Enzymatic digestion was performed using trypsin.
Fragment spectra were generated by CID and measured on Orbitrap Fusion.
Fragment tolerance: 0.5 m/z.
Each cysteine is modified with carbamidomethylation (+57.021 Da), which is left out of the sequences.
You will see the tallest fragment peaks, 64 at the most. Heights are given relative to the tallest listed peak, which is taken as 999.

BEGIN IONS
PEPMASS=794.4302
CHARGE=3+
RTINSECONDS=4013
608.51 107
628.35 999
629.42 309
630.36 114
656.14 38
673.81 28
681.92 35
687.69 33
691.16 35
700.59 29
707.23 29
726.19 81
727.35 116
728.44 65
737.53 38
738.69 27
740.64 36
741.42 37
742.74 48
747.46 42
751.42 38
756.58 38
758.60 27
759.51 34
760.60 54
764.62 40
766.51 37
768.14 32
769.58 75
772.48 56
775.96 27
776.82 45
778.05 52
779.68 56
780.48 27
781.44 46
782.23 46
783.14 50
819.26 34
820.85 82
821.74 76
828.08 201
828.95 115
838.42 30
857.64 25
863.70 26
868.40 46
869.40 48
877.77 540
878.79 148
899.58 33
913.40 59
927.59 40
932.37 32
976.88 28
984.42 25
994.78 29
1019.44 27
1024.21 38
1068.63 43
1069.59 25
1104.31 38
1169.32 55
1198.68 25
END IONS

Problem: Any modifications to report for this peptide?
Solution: No, none.

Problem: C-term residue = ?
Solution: Arginine [R].

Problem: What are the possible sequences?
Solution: VAEEAKLDLVEISADAVPPVCR
Chance of being right: 99%

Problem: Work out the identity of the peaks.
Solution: y(5) or b(6) at 628.35 | y(16)++ or b(17)++ at 877.77 | b(16)++ at 828.08 | y(6) at 727.35 | y(15)++ at 820.85 | y(6) isotope at 728.44 | y(8) at 913.40 | b(10) at 1068.63 | b(7) at 741.42 | b(10) isotope at 1069.59 | y(9) at 984.42